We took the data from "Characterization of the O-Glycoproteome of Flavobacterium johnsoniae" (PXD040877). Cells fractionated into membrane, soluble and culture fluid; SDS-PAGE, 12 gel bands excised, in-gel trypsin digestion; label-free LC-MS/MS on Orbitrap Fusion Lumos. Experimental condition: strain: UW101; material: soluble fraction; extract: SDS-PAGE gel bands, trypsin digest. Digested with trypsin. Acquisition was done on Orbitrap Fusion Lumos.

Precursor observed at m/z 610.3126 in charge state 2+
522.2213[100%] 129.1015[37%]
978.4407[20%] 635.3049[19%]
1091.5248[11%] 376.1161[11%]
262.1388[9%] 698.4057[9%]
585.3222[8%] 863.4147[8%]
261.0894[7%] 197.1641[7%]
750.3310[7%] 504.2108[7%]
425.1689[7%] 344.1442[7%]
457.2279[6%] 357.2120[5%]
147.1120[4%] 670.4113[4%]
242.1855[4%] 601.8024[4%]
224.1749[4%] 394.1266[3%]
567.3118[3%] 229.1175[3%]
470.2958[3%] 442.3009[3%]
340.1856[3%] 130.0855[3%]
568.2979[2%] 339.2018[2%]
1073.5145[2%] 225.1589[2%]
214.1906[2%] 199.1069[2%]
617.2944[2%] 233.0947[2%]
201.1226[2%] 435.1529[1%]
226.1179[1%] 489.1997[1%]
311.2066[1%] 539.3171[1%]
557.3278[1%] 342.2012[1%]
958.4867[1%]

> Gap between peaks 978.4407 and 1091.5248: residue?
A difference of 113.0841 is observed; it matches leucine or isoleucine (L/I), residue mass 113.0841.

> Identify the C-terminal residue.
Lysine, K.

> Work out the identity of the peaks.
129.1015 (y1-18), 130.0855 (y1-17), 147.1120 (y1), 201.1226 (int(LD-28)), 214.1906 (a2), 224.1749 (b2-18), 225.1589 (b2-17), 229.1175 (int(LD)), 233.0947 (int(PM[Dioxidation]-28)), 242.1855 (b2), 261.0894 (int(PM[Dioxidation])), 262.1388 (y2), 339.2018 (b3-18), 340.1856 (b3-17), 342.2012 (int(LDL)), 344.1442 (int(DLD)), 357.2120 (b3), 376.1161 (int(PM[Dioxidation]D)), 425.1689 (y3), 442.3009 (a4), 457.2279 (int(LDLD)), 470.2958 (b4), 489.1997 (int(DIPM[Dioxidation])), 504.2108 (y4-18), 522.2213 (y4), 557.3278 (a5), 567.3118 (b5-18), 568.2979 (b5-17), 585.3222 (b5), 601.8024 (prec-17^2+), 617.2944 (y5-18), 635.3049 (y5), 670.4113 (a6), 698.4057 (b6), 750.3310 (y6), 863.4147 (y7), 958.4867 (b8), 978.4407 (y8), 1073.5145 (b9), 1091.5248 (y9)

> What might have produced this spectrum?
KLDLDIPM[Dioxidation]DK [0.90]

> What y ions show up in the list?
y1, y2, y3, y4, y5, y6, y7, y8 and y9.